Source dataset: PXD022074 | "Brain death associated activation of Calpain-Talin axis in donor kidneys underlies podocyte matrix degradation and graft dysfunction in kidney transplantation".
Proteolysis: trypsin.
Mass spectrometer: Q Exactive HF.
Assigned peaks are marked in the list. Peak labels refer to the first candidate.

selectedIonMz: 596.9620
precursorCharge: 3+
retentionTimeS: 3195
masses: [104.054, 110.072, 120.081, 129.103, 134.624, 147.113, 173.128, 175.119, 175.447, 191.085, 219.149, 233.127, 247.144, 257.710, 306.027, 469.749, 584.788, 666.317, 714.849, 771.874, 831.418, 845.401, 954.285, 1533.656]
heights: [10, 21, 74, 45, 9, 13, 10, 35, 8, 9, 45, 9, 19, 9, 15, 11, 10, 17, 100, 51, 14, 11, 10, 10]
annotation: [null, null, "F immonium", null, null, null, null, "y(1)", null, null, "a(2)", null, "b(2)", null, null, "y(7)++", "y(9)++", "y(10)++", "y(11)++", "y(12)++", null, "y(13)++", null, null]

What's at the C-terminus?
R = arginine.

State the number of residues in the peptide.
14 residues long.

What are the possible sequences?
VFNPYTEFPEFSRR
Conf.: 99%

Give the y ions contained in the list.
y1, y7, y9, y10, y11, y12 and y13.

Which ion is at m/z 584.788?
The ion y(9)++ gives the peak at m/z 584.788; it corresponds to the last 9 residues (TEFPEFSRR), charge 2+.

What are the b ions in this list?
b2.